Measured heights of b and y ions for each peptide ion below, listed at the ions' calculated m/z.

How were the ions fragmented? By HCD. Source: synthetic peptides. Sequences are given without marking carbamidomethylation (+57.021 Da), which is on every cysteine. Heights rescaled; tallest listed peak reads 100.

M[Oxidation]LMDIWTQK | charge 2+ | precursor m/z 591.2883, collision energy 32
147.113/19% y1
261.127/51% b2
275.171/16% y2
376.219/46% y3
392.167/27% b3
507.194/17% b4
562.298/43% y4
620.278/5% b5
675.382/28% y5
790.409/61% y6
806.358/3% b6
921.450/100% y7
1034.534/15% y8

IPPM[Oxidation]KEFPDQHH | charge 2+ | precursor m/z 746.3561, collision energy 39
156.077/100% y1
211.144/12% b2
293.136/15% y2
421.194/12% y3
536.221/4% y4
633.274/32% y5
689.814/8% y11^2
780.342/17% y6
909.385/8% y7
1037.480/6% y8
1281.568/5% y10

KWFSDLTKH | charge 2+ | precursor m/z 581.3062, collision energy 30
156.077/100% y1
284.172/7% y2
315.182/9% b2
385.219/5% y3
424.219/1% y7^2
462.250/4% b3
498.303/5% y4
517.259/7% y8^2
549.282/2% b4
613.330/3% y5
664.309/6% b5
700.362/11% y6
777.393/6% b6
847.431/31% y7
878.441/12% b7
1006.536/24% b8
1033.510/22% y8

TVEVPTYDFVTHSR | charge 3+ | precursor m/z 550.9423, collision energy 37
175.119/8% y1
200.109/3% y3^2
201.123/100% b2
250.632/2% y4^2
262.151/10% y2
300.167/1% y5^2
330.166/31% b3
373.701/4% y6^2
399.210/13% y3
429.234/2% b4
431.214/3% y7^2
500.258/38% y4
512.746/8% y8^2
563.270/8% y9^2
599.326/25% y5
611.796/29% y10^2
661.330/1% y11^2
695.338/1% b12^2
746.394/36% y6
861.421/33% y7
1024.485/34% y8
1125.532/25% y9
1222.585/15% y10

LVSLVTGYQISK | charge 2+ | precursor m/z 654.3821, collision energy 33
147.113/24% y1
213.160/71% b2
234.145/20% y2
300.192/58% b3
347.229/13% y3
413.276/12% b4
475.287/11% y4
638.351/14% y5
695.372/36% y6
796.420/100% y7
895.488/58% y8
1008.572/19% y9
1095.604/79% y10

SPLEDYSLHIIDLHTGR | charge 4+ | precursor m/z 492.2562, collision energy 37
175.119/17% y1
185.092/44% b2
232.140/18% y2
235.627/66% y4^2
292.169/51% y5^2
298.176/9% b3
333.188/100% y3
349.683/9% y6^2
354.533/12% y9^3
392.228/3% y10^3
406.225/11% y7^2
421.239/3% y11^3
427.219/3% b4
462.767/10% y8^2
470.247/46% y4
475.593/3% y12^3
513.935/2% y13^3
521.746/3% b9^2
531.296/44% y9^2
542.246/4% b5
545.279/4% b14^3
556.950/1% y14^3
578.288/1% b10^2
583.331/54% y5
587.838/6% y10^2
631.354/9% y11^2
692.343/1% b12^2
698.358/47% y6
705.309/4% b6
712.886/10% y12^2
770.399/12% y13^2
811.442/72% y7
817.415/1% b14^2
834.921/8% y14^2
905.425/1% b8
924.526/44% y8
1042.484/1% b9
1061.585/18% y9
1174.669/3% y10
1261.701/2% y11

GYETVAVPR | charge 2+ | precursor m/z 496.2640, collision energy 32
175.119/7% y1
221.092/43% b2
271.176/3% y5^2
272.172/38% y2
350.135/8% b3
371.240/23% y3
442.277/100% y4
451.182/6% b4
541.346/43% y5
550.251/1% b5
621.288/1% b6
642.393/72% y6
771.436/46% y7

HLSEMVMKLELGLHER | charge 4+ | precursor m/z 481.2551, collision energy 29
175.119/30% y1
221.114/65% y3^2
251.150/80% b2
304.162/42% y2
338.182/10% b3
362.709/36% y6^2
409.229/36% y10^3
441.220/90% y3
467.225/58% b4
483.772/50% y8^2
535.280/10% b9^2
547.819/88% y9^2
554.305/11% y4
557.957/29% y14^3
598.265/100% b5
599.802/16% b10^2
611.326/72% y5
613.340/67% y10^2
662.874/35% y11^2
697.334/88% b6
724.410/59% y6
828.374/16% b7
836.431/30% y14^2
853.453/48% y7
966.537/38% y8

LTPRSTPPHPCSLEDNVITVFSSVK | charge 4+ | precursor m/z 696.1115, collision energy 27
147.113/10% y1
215.139/13% b2
333.213/3% y3
420.245/5% y4
567.314/28% y5
601.621/5% b16^3
656.373/3% b6
666.382/20% y6
672.339/3% b18^3
677.007/3% y18^3
706.021/6% b19^3
722.872/5% b13^2
767.430/73% y7
787.393/20% b14^2
844.907/28% b15^2
856.436/3% y23^3
880.514/39% y8
901.928/100% b16^2
951.462/62% b17^2
987.537/6% b9
1008.004/4% b18^2
1058.528/3% b19^2

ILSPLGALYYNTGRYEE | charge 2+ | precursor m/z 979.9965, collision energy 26
148.060/1% y1
227.175/26% b2
277.103/1% y2
314.207/18% b3
411.260/4% b4
440.166/3% y3
524.344/5% b5
581.366/5% b6
596.267/3% y4
652.403/16% b7
653.289/10% y5
654.299/4% y10^2
754.337/11% y6
760.417/1% b14^2
765.487/9% b8
774.870/1% y13^2
823.396/100% y14^2
841.949/1% b15^2
866.912/44% y15^2
868.380/22% y7
906.470/3% b16^2
923.455/1% y16^2
1031.443/38% y8
1091.614/2% b10
1194.506/54% y9
1306.704/1% b12
1307.590/34% y10
1378.627/12% y11
1435.649/36% y12
1519.827/2% b14
1548.733/6% y13
1645.786/19% y14
1732.818/12% y15
1845.902/1% y16

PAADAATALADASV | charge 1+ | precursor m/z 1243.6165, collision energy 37
118.086/1% y1
169.097/32% b2
205.118/2% y2
240.134/38% b3
355.161/100% b4
426.198/38% b5
497.235/21% b6
598.283/10% b7
669.320/7% b8
782.404/1% b9
853.441/1% b10
968.468/1% b11